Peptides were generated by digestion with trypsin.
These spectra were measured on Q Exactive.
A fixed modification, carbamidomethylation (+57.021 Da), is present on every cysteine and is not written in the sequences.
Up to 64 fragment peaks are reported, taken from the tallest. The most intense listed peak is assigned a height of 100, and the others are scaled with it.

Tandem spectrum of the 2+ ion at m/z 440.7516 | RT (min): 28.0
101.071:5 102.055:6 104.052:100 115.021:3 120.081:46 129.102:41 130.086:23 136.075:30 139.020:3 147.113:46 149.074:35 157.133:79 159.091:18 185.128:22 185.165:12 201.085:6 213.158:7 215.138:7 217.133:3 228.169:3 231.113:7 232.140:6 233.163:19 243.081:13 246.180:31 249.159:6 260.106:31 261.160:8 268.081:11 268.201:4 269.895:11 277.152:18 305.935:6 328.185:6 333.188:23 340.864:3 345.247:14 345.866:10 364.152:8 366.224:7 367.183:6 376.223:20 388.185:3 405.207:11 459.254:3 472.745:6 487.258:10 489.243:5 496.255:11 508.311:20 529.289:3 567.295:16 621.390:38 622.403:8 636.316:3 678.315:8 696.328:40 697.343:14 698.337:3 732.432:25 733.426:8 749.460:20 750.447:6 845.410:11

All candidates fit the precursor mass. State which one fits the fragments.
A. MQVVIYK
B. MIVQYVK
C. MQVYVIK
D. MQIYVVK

Answer: D, MQIYVVK. Match counts for b and y ions: 4 for A, 3 for B, 4 for C and 7 for D.

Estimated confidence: secure
Peak identities: 147.11 (y(1) +K), 246.18 (y(2) +V), 345.25 (y(3) +V), 508.31 (y(4) +Y), 621.39 (y(5) +I), 749.46 (y(6) +Q), 260.11 (b(2) +MQ), 129.10 (y(1)-18), 130.09 (y(1)-17), 228.17 (y(2)-18), 732.43 (y(6)-17), 243.08 (b(2)-17), 376.22 (IYV internal), 101.07 (immonium Q), 104.05 (immonium M), 136.08 (immonium Y)